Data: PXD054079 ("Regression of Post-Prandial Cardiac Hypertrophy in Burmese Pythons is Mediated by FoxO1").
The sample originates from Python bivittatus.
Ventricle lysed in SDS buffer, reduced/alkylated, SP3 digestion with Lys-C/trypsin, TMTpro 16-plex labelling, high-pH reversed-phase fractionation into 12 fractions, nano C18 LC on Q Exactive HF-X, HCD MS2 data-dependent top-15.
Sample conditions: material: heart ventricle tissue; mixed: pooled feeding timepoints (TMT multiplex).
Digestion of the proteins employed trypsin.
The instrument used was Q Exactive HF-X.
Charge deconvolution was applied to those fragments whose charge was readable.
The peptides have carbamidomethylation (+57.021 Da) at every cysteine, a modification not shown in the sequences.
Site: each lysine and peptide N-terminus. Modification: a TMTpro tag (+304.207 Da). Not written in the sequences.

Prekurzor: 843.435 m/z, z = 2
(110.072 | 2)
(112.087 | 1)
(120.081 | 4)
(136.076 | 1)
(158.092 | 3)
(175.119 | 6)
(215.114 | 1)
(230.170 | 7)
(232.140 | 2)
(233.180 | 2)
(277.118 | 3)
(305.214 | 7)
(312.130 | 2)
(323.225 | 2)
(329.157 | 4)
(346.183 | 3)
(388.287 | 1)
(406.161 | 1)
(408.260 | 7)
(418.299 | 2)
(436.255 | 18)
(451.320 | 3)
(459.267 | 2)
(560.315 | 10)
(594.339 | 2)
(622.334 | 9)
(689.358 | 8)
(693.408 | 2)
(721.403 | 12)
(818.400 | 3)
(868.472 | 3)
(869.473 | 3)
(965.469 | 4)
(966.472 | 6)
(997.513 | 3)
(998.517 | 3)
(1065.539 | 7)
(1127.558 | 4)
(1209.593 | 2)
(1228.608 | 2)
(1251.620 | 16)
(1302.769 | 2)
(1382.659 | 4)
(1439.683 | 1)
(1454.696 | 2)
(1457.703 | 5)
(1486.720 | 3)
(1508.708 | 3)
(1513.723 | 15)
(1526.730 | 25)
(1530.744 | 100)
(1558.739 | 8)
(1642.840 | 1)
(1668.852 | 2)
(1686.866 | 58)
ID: MWVFEETINGR
Estimated probability: 0.99
Elemental formula: C70[13C]7H117N17[15N]2O21S; Calculated monoisotopic mass: 1684.8568 Da; Matched intensity: 29%; Bond coverage: 10 of 10; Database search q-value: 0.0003; Protein's organism: Python bivittatus; Neutral mass: 1684.855 Da; Order taken from the database: none
Annotation: 112.087 R-NH3 immonium | 120.081 F immonium | 158.092 y1-NH3 | 175.119 y1 | 215.114 y2-NH3 | 232.140 y2 | 305.214 intact tag | 329.157 y3-NH3 | 346.183 y3 | 406.161 internal FEE | 408.260 a1 | 436.255 b1 | 459.267 y4 | 560.315 y5 | 594.339 a2 | 622.334 b2 | 689.358 y6 | 693.408 a3 | 721.403 b3 | 818.400 y7 | 868.472 b4 | 965.469 y8 | 997.513 b5 | 998.517 b5 M+1 | 1209.593 b7-H2O